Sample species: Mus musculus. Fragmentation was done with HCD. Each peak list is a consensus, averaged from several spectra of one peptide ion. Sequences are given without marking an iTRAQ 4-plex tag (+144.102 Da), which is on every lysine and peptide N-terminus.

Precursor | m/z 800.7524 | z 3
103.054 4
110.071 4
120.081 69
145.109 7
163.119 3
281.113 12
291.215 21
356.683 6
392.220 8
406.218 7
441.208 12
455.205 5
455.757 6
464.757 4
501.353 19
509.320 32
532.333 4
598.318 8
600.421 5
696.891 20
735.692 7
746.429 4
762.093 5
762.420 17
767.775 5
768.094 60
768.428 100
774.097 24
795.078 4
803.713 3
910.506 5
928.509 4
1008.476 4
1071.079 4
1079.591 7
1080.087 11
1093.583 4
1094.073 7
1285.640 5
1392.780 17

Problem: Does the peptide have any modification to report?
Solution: Yes, specifically phosphorylation on S4.

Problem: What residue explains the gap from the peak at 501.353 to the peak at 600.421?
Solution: A residue mass of 99.068, that of valine (V), matches the observed gap of 99.068.

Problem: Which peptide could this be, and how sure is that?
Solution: NRNS(+79.97)NVVPYDFNRVPLK (99%)

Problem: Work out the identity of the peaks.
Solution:
768.428 precursor-H3PO4(3+)+i
120.081 immonium F
768.094 precursor-H3PO4(3+)
509.320 y7(2+)
291.215 y1
696.891 y10(2+)
501.353 y3
1392.780 y10
598.318 b4-H3PO4
406.218 b6-H3PO4(2+)
145.109 intact tag
356.683 b5-H3PO4(2+)
455.757 b7-H3PO4(2+)
455.205 b6(2+)
910.506 b7-H3PO4
600.421 y4
1285.640 b10-H3PO4
1008.476 b7
746.429 y11(2+)
795.078 precursor-NH3(3+)

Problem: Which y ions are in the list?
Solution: y1, y3, y4, y7, y10 and y11.

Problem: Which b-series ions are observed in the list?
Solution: b6 and b7.